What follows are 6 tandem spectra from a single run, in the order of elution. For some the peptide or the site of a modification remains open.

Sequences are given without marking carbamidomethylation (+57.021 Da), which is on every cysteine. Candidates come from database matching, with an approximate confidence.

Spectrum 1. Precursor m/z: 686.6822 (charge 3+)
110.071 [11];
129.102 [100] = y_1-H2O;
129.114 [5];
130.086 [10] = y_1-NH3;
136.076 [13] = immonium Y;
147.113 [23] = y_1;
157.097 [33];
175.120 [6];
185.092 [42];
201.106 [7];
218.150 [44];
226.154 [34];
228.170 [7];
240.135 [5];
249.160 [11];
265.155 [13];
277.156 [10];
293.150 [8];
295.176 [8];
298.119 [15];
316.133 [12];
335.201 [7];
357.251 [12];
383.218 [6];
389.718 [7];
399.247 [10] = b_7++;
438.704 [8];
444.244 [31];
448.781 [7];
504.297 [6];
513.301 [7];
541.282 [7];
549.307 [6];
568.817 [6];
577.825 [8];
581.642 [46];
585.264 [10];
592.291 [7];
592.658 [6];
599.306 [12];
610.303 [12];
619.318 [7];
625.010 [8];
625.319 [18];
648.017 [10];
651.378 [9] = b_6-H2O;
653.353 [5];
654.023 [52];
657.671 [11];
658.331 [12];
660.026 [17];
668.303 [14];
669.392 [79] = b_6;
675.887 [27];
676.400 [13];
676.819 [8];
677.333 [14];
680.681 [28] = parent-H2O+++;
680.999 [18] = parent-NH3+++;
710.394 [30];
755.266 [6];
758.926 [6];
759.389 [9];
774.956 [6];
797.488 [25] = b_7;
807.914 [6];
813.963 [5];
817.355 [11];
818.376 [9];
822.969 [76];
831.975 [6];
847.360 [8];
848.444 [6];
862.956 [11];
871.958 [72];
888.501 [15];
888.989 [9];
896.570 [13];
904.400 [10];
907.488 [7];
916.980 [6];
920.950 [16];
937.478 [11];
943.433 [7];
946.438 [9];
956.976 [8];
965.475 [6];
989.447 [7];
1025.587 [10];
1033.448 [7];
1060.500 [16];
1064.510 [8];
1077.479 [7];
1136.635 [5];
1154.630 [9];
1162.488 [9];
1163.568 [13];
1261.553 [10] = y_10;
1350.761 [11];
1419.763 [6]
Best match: NTLQVLKNNLYTDSFCK
How sure: uncertain

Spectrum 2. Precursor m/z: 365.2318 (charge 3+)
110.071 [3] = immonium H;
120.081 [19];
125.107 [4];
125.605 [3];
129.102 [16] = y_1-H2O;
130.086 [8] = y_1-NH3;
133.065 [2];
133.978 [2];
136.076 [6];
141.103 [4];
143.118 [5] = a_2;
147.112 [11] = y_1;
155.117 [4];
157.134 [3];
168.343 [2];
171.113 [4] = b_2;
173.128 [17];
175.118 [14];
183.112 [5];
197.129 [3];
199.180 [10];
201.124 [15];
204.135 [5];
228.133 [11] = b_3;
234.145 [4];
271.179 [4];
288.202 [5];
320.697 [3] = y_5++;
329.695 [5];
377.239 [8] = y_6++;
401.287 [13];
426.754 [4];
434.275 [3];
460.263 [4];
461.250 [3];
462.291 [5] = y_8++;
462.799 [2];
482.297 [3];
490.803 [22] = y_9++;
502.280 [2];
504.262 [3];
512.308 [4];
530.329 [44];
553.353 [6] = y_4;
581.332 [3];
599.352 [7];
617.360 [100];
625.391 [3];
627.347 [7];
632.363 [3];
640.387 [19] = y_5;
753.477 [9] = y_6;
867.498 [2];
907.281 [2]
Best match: LGGLLSHLRK
How sure: secure
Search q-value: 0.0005
Order not shown by the fragments: H7-R9

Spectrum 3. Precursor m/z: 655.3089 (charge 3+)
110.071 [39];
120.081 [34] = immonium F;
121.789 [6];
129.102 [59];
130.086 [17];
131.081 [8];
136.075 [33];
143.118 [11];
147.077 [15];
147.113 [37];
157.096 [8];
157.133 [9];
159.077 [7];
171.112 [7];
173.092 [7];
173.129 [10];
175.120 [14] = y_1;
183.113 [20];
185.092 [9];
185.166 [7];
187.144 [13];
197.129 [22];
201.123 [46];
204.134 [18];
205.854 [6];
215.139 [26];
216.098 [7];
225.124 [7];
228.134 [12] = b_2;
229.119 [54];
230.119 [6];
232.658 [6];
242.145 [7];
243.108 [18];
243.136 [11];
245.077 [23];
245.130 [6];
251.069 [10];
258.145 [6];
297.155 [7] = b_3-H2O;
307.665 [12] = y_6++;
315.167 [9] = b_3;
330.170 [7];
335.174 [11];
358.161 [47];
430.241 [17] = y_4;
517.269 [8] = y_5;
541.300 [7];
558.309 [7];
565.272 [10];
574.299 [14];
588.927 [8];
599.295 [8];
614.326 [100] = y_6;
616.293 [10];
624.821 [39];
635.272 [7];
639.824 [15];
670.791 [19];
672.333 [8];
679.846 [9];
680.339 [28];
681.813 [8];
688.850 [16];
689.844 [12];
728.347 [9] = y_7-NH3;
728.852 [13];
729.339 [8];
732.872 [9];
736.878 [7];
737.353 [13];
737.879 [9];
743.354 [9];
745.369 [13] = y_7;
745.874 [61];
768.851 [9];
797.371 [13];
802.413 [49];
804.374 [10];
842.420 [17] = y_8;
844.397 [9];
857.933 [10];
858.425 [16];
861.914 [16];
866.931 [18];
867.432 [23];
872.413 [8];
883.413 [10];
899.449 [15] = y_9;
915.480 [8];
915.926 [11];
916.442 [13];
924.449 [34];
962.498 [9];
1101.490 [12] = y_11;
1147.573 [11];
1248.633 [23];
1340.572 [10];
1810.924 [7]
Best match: INSVSSQFSDGPMPSPSAR
How sure: secure
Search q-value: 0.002
Protein: Receptor-type tyrosine-protein phosphatase N2 (Ptprn2, P80560)
Order not shown by the fragments: I1-N2, V4-F8, S9-D10, P16-A18

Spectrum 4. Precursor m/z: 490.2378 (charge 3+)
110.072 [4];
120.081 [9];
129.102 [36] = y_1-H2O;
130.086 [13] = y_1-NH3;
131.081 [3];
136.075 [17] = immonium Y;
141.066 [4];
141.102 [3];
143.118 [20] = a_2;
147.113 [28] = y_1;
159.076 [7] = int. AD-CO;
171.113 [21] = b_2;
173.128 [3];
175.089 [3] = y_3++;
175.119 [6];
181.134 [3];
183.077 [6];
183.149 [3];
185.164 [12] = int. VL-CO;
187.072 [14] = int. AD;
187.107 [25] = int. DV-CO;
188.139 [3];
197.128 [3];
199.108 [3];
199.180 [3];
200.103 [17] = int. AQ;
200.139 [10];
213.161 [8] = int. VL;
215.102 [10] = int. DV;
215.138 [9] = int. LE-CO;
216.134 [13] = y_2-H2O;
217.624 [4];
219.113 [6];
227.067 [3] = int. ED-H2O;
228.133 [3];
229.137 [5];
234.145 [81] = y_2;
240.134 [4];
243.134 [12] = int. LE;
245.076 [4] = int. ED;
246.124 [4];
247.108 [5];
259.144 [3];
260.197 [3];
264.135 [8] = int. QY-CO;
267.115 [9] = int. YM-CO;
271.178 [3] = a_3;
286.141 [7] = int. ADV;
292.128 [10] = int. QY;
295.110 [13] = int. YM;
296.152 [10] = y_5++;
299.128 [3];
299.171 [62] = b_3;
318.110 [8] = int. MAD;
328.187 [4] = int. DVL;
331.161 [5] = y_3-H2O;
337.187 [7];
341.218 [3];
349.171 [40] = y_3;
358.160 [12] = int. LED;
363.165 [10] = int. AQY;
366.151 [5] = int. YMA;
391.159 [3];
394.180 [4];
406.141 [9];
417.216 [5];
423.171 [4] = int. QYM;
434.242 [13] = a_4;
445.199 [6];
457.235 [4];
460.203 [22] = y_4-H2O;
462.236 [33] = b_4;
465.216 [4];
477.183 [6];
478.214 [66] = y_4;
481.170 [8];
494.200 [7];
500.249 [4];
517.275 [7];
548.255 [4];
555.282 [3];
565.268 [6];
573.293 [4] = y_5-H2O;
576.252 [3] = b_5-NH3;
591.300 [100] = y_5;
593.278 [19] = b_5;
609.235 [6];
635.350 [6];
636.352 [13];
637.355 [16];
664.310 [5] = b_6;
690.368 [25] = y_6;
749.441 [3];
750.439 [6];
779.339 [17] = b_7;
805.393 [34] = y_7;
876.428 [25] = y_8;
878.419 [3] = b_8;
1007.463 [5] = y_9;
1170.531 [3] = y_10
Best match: VAQYMADVLEDSK
How sure: secure
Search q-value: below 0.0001
Order not shown by the fragments: V1-A2

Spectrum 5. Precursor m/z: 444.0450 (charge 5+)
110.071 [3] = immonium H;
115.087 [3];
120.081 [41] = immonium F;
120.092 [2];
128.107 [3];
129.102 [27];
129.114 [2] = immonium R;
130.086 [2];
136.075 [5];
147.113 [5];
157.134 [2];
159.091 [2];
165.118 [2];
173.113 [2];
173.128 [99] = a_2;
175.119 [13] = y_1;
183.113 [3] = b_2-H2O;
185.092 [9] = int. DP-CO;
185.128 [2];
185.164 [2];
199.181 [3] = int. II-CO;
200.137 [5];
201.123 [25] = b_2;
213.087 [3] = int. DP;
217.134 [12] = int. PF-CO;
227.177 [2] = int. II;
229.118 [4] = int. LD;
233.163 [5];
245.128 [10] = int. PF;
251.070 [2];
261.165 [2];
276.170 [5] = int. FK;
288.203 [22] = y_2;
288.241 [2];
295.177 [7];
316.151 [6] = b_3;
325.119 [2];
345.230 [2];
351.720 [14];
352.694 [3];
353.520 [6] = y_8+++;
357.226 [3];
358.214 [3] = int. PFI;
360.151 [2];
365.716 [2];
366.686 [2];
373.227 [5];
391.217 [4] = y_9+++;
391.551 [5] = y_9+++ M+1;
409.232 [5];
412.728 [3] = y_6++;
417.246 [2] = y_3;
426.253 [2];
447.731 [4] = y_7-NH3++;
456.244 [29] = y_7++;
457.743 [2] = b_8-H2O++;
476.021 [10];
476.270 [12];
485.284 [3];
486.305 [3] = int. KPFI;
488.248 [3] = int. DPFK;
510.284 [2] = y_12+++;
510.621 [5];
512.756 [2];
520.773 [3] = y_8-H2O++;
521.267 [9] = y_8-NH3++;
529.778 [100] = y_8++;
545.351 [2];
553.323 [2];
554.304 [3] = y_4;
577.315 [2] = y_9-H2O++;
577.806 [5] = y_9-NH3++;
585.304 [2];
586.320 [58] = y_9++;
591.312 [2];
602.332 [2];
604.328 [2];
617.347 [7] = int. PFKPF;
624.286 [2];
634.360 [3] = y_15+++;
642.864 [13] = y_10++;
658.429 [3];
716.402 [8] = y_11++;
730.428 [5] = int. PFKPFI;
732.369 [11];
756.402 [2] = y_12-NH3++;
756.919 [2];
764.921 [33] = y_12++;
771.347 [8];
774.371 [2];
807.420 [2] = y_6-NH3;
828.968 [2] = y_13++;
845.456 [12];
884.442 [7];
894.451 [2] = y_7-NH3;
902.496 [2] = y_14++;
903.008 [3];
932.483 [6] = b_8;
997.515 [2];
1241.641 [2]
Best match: SLDPFKPFIIFSNRHEIR
How sure: secure
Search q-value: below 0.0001
Order not shown by the fragments: S1-L2, N13-R14

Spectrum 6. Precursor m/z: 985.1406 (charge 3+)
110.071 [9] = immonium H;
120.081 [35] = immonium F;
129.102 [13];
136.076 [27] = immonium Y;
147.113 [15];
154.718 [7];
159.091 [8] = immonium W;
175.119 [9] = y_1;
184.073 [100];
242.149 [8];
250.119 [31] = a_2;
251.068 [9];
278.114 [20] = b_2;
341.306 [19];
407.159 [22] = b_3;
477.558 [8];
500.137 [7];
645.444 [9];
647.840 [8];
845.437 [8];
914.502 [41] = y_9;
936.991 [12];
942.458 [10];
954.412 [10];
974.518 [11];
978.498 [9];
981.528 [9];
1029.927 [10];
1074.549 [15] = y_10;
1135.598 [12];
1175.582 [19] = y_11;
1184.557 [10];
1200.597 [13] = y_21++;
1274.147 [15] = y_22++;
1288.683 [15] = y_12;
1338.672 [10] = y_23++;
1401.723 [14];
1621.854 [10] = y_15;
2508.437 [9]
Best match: NYEFMWNPHLGYILTCPSNLGTGLR
How sure: probable
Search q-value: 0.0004
Protein: Creatine kinase B-type (Ckb, Q04447)
Order not shown by the fragments: N1-Y2, M5-L10, G11-I13, P17-L24

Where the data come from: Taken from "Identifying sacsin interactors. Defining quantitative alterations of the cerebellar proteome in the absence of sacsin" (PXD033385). The study's record names Homo sapiens and Mus musculus. Experimental condition: strain: C57BL/6; material: cerebellum; genotype: wild type; extract: whole tissue lysate (8 M urea); method: Orbitrap Exploris 480. Proteins were digested with trypsin. The peptide ions were fragmented by HCD.